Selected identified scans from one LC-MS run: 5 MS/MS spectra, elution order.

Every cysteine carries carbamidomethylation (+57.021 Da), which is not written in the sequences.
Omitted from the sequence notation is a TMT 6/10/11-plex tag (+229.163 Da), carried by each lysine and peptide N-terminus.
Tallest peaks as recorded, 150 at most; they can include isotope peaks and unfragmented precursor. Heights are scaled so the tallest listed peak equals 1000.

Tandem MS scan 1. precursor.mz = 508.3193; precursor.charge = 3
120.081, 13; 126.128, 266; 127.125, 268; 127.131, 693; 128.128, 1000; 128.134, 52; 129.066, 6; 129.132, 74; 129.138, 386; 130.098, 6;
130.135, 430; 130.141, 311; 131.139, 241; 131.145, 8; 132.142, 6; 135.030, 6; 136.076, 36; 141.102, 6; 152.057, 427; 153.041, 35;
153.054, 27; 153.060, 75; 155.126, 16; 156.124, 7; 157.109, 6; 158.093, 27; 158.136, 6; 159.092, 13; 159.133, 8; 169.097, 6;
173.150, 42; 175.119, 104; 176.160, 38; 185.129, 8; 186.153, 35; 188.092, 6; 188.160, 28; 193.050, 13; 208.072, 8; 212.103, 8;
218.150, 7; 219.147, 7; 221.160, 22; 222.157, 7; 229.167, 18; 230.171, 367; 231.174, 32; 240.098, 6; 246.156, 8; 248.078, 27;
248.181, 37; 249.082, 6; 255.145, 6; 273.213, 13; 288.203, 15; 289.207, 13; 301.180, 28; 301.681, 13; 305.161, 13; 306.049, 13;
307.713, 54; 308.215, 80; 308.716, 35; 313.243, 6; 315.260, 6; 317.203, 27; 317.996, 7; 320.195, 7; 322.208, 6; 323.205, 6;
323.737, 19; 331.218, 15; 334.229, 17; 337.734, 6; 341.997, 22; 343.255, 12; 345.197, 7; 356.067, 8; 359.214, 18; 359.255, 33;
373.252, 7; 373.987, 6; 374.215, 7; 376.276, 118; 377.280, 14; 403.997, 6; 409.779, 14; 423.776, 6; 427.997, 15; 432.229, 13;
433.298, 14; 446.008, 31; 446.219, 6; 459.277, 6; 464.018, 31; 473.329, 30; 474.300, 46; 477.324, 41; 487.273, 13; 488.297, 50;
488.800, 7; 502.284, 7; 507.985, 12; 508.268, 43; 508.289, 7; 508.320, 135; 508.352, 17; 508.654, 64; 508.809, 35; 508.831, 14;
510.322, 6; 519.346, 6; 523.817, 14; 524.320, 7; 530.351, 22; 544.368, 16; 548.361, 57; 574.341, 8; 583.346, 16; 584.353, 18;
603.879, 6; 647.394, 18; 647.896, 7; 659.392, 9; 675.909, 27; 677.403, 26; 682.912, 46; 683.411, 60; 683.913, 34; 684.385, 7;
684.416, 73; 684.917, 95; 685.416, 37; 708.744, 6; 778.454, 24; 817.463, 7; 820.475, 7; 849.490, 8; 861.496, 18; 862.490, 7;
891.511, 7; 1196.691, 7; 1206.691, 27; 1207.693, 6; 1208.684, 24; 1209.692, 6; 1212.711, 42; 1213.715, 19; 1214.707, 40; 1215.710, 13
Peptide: SKATEATK
Confidence: 90%
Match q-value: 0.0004
Residues whose order the peaks leave open: none
Peak assignments: 376.276 [y1]; 477.324 [y2]; 548.361 [y3]; 677.403 [y4]; 778.454 [y5]; 849.490 [y6]; 603.879 [y7(2+)]; 317.203 [b1]; 337.734 [b2(2+)]; 373.252 [b3(2+)]; 423.776 [b4(2+)]; 488.297 [b5(2+)]; 523.817 [b6(2+)]; 574.341 [b7(2+)]; 530.351 [y3-18]; 659.392 [y4-18]; 508.320 [p(3+)]; 230.171 [cleaved tag]; 126.128 [reporter]; 127.125 [reporter]; 127.131 [reporter]; 128.128 [reporter]; 128.134 [reporter]; 129.132 [reporter]; 129.138 [reporter]; 130.135 [reporter]; 130.141 [reporter]; 131.139 [reporter]; 131.145 [reporter]; 132.142 [reporter iso1]; 231.174 [cleaved tag iso1]; 377.280 [y1 iso1]; 488.800 [b5(2+) iso1]; 508.654 [p(3+) iso1]; 524.320 [b6(2+) iso1]

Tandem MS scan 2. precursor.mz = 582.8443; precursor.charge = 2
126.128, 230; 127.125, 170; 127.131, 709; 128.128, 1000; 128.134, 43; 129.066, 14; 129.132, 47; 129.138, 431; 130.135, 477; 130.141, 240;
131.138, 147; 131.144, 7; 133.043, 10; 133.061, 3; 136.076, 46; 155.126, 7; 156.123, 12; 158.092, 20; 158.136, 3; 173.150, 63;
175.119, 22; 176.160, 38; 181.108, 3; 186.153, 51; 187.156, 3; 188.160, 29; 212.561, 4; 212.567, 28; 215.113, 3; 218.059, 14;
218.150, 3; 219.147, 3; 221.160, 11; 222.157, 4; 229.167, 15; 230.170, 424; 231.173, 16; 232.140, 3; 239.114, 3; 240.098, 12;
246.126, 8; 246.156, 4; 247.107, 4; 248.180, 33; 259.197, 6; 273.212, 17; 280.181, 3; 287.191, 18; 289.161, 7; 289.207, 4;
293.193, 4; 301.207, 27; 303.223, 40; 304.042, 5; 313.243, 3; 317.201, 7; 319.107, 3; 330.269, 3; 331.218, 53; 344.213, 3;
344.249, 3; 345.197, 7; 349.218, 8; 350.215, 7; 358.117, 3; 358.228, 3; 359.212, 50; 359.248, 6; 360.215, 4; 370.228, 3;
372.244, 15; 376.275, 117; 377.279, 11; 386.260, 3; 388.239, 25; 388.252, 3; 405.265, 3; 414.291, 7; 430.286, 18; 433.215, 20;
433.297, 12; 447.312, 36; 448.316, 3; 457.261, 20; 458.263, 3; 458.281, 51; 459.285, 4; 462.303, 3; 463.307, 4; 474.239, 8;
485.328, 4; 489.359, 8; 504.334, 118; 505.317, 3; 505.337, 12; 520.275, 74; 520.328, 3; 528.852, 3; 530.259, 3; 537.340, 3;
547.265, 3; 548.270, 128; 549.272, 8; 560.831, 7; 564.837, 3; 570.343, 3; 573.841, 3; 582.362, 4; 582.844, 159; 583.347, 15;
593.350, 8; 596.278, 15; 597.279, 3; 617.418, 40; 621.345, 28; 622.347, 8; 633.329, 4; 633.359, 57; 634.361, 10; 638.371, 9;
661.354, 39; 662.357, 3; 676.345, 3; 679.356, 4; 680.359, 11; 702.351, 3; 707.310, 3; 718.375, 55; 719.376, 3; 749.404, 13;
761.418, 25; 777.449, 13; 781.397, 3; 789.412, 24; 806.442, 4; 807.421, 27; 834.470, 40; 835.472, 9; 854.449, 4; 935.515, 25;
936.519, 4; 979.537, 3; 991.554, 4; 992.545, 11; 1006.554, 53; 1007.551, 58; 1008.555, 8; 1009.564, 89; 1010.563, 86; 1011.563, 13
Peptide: TGCIGAK
Confidence: 99%
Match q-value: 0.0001
Residues whose order the peaks leave open: none
Peak assignments: 376.275 [y1]; 447.312 [y2]; 504.334 [y3]; 617.418 [y4]; 777.449 [y5]; 834.470 [y6]; 331.218 [b1]; 388.239 [b2]; 548.270 [b3]; 661.354 [b4]; 718.375 [b5]; 789.412 [b6]; 359.248 [y1-17]; 430.286 [y2-17]; 370.228 [b2-18]; 530.259 [b3-18]; 303.223 [a1]; 520.275 [a3]; 633.359 [a4]; 761.418 [a6]; 573.841 [p-18(2+)]; 582.844 [p(2+)]; 133.043 [C(cam) immonium]; 230.170 [cleaved tag]; 126.128 [reporter]; 127.125 [reporter]; 127.131 [reporter]; 128.128 [reporter]; 128.134 [reporter]; 129.132 [reporter]; 129.138 [reporter]; 130.135 [reporter]; 130.141 [reporter]; 131.138 [reporter]; 131.144 [reporter]; 231.173 [cleaved tag iso1]; 377.279 [y1 iso1]; 448.316 [y2 iso1]; 505.337 [y3 iso1]; 549.272 [b3 iso1]; 583.347 [p(2+) iso1]; 634.361 [a4 iso1]; 662.357 [b4 iso1]; 719.376 [b5 iso1]; 835.472 [y6 iso1]

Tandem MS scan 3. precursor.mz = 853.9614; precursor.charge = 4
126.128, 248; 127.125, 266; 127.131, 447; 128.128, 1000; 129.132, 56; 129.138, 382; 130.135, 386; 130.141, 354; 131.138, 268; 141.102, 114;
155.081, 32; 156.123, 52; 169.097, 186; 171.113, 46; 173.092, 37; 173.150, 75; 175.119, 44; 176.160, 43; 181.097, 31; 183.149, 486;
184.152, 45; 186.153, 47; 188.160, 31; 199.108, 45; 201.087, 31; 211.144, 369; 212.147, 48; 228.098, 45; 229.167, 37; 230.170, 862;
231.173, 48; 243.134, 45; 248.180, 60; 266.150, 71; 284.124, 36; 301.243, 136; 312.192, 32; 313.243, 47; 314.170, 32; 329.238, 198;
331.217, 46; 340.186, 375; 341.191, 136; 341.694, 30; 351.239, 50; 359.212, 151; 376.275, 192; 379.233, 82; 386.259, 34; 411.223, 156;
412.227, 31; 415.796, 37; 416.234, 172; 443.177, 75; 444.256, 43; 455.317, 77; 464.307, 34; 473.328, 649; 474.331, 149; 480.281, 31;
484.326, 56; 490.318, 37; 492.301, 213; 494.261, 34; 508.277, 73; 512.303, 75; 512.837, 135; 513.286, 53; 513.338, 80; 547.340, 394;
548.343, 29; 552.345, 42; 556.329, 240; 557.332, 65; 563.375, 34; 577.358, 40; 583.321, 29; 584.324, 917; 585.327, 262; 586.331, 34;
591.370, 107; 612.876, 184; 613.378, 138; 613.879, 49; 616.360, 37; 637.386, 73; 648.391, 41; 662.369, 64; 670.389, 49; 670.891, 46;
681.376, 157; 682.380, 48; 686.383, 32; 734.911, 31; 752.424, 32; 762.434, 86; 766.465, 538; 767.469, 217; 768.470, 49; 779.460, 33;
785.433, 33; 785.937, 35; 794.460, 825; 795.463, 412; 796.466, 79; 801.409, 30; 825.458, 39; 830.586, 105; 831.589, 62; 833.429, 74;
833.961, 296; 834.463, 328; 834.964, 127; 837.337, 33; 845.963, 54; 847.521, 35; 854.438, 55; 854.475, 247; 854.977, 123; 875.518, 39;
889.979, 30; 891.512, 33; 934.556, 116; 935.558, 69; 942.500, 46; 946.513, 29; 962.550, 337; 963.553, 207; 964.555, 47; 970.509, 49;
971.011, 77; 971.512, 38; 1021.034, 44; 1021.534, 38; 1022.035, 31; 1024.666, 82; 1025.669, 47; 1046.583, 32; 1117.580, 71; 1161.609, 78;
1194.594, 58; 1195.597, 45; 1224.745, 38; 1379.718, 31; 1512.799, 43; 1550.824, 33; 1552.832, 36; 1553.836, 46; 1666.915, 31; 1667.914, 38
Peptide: EGPAPIPAPLEATGSEPTEDAEGHKPK
Confidence: 99%
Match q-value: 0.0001
Residues whose order the peaks leave open: P9-A12, G14-E16
Peak assignments: 376.275 [y1]; 473.328 [y2]; 830.586 [y3]; 415.796 [y3(2+)]; 484.326 [y4(2+)]; 1024.666 [y5]; 512.837 [y5(2+)]; 577.358 [y6(2+)]; 1224.745 [y7]; 612.876 [y7(2+)]; 670.389 [y8(2+)]; 734.911 [y9(2+)]; 785.433 [y10(2+)]; 1666.915 [y11]; 833.961 [y11(2+)]; 970.509 [y14(2+)]; 1021.034 [y15(2+)]; 359.212 [b1]; 416.234 [b2]; 513.286 [b3]; 584.324 [b4]; 681.376 [b5]; 794.460 [b6]; 891.512 [b7]; 962.550 [b8]; 455.317 [y2-18]; 1552.832 [y10-17]; 331.217 [a1]; 556.329 [a4]; 766.465 [a6]; 934.556 [a8]; 266.150 [PAP internal]; 314.170 [LEA internal]; 340.186 [PLE internal]; 379.233 [PAPI internal]; 411.223 [APLE internal]; 443.177 [PTED internal]; 508.277 [PAPLE internal]; 552.345 [GHK internal]; 230.170 [cleaved tag]; 126.128 [reporter]; 127.125 [reporter]; 127.131 [reporter]; 128.128 [reporter]; 129.132 [reporter]; 129.138 [reporter]; 130.135 [reporter]; 130.141 [reporter]; 131.138 [reporter]; 231.173 [cleaved tag iso1]; 341.191 [PLE internal iso1]; 412.227 [APLE internal iso1]; 474.331 [y2 iso1]; 513.338 [y5(2+) iso1]; 557.332 [a4 iso1]; 585.327 [b4 iso1]; 586.331 [b4 iso2]; 613.378 [y7(2+) iso1]; 613.879 [y7(2+) iso2]; 670.891 [y8(2+) iso1]; 682.380 [b5 iso1]; 767.469 [a6 iso1]; 768.470 [a6 iso2]; 785.937 [y10(2+) iso1]; 795.463 [b6 iso1]; 796.466 [b6 iso2]; 831.589 [y3 iso1]; 834.463 [y11(2+) iso1]; 834.964 [y11(2+) iso2]; 935.558 [a8 iso1]; 963.553 [b8 iso1]; 964.555 [b8 iso2]; 971.011 [y14(2+) iso1]; 971.512 [y14(2+) iso2]; 1021.534 [y15(2+) iso1]; 1022.035 [y15(2+) iso2]; 1025.669 [y5 iso1]; 1553.836 [y10-17 iso1]; 1667.914 [y11 iso1]

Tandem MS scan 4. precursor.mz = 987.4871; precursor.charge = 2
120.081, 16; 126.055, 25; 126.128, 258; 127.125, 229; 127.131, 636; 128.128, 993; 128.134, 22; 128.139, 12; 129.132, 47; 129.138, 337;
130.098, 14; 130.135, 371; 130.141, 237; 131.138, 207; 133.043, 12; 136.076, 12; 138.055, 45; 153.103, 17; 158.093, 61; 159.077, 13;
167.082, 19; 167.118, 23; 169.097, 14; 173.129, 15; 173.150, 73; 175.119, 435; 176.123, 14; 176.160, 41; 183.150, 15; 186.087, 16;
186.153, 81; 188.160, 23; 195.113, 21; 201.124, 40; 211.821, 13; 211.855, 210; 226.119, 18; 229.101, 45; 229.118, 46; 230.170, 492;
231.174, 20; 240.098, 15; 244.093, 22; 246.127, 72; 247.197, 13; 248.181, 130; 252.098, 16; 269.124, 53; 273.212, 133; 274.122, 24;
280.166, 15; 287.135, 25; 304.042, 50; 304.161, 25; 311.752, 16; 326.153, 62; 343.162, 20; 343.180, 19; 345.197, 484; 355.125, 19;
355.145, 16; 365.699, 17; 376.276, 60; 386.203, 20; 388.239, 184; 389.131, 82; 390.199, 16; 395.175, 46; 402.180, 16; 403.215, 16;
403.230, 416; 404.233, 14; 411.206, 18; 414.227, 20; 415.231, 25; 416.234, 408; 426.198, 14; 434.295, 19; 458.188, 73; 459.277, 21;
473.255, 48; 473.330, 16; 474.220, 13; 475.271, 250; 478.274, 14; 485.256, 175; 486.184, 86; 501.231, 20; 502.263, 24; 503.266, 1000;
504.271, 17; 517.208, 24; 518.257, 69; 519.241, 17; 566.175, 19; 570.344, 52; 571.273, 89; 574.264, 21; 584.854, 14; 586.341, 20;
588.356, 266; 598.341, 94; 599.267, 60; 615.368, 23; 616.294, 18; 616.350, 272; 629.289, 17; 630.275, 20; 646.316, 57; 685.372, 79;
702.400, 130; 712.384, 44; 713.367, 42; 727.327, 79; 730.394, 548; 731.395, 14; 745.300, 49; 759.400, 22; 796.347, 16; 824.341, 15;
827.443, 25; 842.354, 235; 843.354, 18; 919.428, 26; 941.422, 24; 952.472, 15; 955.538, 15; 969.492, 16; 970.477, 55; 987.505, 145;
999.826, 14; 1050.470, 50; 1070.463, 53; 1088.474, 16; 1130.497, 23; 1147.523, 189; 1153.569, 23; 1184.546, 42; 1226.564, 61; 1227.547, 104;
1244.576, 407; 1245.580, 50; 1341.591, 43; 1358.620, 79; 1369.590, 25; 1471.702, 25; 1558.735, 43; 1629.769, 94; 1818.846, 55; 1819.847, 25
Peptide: DASINPPMCLQDVER
Confidence: 99%
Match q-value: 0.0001
Residues whose order the peaks leave open: none
Peak assignments: 175.119 [y1]; 304.161 [y2]; 403.230 [y3]; 518.257 [y4]; 646.316 [y5]; 759.400 [y6]; 919.428 [y7]; 1050.470 [y8]; 1147.523 [y9]; 574.264 [y9(2+)]; 1244.576 [y10]; 1358.620 [y11]; 1471.702 [y12]; 1558.735 [y13]; 1629.769 [y14]; 345.197 [b1]; 416.234 [b2]; 503.266 [b3]; 616.350 [b4]; 730.394 [b5]; 827.443 [b6]; 158.093 [y1-17]; 287.135 [y2-17]; 386.203 [y3-17]; 501.231 [y4-17]; 629.289 [y5-17]; 1130.497 [y9-17]; 1226.564 [y10-18]; 1227.547 [y10-17]; 1341.591 [y11-17]; 485.256 [b3-18]; 598.341 [b4-18]; 712.384 [b5-18]; 713.367 [b5-17]; 388.239 [a2]; 475.271 [a3]; 588.356 [a4]; 702.400 [a5]; 159.077 [AS internal]; 167.118 [PP-28 internal]; 173.129 [SI-28 internal]; 195.113 [PP internal]; 201.124 [SI internal]; 229.101 [PM internal]; 229.118 [VE internal]; 244.093 [QD internal]; 246.127 [CL-28 internal]; 274.122 [CL internal]; 326.153 [PPM internal]; 343.162 [QDV internal]; 389.131 [PMC internal]; 402.180 [CLQ internal]; 486.184 [PPMC internal]; 517.208 [CLQD internal]; 599.267 [PPMCL internal]; 630.275 [PMCLQ internal]; 727.327 [PPMCLQ internal]; 745.300 [PMCLQD internal]; 133.043 [C(cam) immonium]; 230.170 [cleaved tag]; 126.128 [reporter]; 127.125 [reporter]; 127.131 [reporter]; 128.128 [reporter]; 128.134 [reporter]; 128.139 [reporter]; 129.132 [reporter]; 129.138 [reporter]; 130.135 [reporter]; 130.141 [reporter]; 131.138 [reporter]; 176.123 [y1 iso1]; 231.174 [cleaved tag iso1]; 404.233 [y3 iso1]; 504.271 [b3 iso1]; 731.395 [b5 iso1]; 1245.580 [y10 iso1]

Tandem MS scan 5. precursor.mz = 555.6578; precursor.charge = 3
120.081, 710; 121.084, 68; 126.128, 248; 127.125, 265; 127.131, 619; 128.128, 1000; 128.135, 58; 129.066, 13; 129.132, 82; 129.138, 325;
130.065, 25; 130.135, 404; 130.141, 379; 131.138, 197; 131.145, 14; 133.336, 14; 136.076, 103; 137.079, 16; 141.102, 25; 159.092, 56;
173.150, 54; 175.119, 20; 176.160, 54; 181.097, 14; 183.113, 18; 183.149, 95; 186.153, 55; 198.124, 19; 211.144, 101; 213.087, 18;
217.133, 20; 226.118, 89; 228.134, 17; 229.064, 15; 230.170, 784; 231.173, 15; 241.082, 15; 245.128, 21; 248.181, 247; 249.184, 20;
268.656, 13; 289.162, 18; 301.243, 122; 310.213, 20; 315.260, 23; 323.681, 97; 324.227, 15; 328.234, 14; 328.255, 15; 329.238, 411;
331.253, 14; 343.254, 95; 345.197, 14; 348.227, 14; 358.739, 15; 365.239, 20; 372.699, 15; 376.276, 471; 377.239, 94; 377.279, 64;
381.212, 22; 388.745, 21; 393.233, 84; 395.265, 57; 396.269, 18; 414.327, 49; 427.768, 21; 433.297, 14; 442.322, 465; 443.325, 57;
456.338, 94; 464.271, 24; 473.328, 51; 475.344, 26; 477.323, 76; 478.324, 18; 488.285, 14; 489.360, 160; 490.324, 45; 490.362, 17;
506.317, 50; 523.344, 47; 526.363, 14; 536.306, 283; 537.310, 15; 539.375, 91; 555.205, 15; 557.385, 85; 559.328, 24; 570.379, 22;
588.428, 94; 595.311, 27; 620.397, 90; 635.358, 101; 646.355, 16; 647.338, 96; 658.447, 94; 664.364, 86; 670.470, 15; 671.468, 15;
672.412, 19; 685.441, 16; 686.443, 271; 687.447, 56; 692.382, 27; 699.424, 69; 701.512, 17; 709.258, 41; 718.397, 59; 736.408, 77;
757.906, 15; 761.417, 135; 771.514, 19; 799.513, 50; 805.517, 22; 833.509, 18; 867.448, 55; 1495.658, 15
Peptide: VIPFFAPQCK
Confidence: 99%
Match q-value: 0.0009
Residues whose order the peaks leave open: none
Peak assignments: 376.276 [y1]; 536.306 [y2]; 268.656 [y2(2+)]; 664.364 [y3]; 761.417 [y4]; 381.212 [y4(2+)]; 329.238 [b1]; 442.322 [b2]; 539.375 [b3]; 686.443 [b4]; 833.509 [b5]; 646.355 [y3-18]; 647.338 [y3-17]; 372.699 [y4-17(2+)]; 301.243 [a1]; 414.327 [a2]; 658.447 [a4]; 805.517 [a5]; 183.149 [IP-28 internal]; 198.124 [PQ-28 internal]; 211.144 [IP internal]; 217.133 [PF-28 internal]; 226.118 [PQ internal]; 245.128 [PF internal]; 120.081 [F immonium]; 230.170 [cleaved tag]; 126.128 [reporter]; 127.125 [reporter]; 127.131 [reporter]; 128.128 [reporter]; 128.135 [reporter]; 129.132 [reporter]; 129.138 [reporter]; 130.135 [reporter]; 130.141 [reporter]; 131.138 [reporter]; 131.145 [reporter]; 121.084 [F immonium iso1]; 231.173 [cleaved tag iso1]; 377.279 [y1 iso1]; 443.325 [b2 iso1]; 537.310 [y2 iso1]; 687.447 [b4 iso1]

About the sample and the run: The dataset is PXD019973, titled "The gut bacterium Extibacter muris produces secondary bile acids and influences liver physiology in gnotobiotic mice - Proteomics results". The sample derives from Mus musculus. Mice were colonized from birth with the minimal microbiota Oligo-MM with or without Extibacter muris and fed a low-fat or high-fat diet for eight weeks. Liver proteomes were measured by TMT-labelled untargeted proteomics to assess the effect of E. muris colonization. Recorded for this sample: material: liver. The sample was digested using trypsin. Mass spectrometer: Q Exactive HF.